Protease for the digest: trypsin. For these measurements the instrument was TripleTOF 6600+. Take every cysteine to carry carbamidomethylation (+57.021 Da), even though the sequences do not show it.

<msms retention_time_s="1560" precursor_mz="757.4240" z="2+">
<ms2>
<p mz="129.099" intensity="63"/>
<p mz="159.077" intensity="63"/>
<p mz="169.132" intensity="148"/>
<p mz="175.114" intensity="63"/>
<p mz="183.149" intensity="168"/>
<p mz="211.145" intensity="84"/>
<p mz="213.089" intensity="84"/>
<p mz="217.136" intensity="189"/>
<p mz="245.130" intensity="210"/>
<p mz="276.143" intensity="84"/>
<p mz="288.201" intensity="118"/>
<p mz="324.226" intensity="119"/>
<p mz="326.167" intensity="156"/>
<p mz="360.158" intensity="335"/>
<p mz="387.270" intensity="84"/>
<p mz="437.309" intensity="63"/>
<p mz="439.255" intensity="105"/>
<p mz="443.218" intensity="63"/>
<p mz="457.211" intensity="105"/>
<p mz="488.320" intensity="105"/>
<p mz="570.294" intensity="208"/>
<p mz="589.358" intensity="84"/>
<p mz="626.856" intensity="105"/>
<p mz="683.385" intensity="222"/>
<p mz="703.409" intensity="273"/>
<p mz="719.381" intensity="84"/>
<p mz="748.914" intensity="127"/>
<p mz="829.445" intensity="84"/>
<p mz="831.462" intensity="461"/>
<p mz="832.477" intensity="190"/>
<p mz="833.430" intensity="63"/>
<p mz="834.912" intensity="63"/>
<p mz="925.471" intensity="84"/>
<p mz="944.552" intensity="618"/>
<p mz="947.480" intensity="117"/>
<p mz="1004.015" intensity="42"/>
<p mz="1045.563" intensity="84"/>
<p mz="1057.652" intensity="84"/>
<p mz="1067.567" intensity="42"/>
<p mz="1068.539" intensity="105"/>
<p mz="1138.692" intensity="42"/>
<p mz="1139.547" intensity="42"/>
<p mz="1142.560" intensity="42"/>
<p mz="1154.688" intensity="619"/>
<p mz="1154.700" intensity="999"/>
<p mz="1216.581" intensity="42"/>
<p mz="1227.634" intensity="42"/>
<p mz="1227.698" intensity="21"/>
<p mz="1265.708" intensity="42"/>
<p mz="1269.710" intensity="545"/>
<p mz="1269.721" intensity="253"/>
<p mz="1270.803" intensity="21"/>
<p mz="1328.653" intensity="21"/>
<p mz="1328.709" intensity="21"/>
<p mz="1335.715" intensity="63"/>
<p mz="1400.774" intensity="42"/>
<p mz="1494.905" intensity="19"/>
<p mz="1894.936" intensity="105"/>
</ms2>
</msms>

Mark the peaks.
  288.201 y2 +IR
  387.270 y3 +V
  488.320 y4 +T
  589.358 y5 +T
  703.409 y6 +N
  831.462 y7 +Q
  944.552 y8 +L
  1057.652 y9 +I
  1154.688 y10 +P
  1269.721 y11 +D
  1400.774 y12 +M
  245.130 b2 +LM
  360.158 b3 +D
  457.211 b4 +P
  570.294 b5 +I
  683.385 b6 +L
  925.471 b8 +QN
  626.856 y11-NH3++
  217.136 a2
  748.914 p-NH3++
  183.149 internal-PI-CO
  211.145 internal-PI
  213.089 internal-DP
  324.226 internal-PIL
  439.255 internal-DPIL

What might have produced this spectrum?
LMDPILQNTTVIR
Probability: 0.99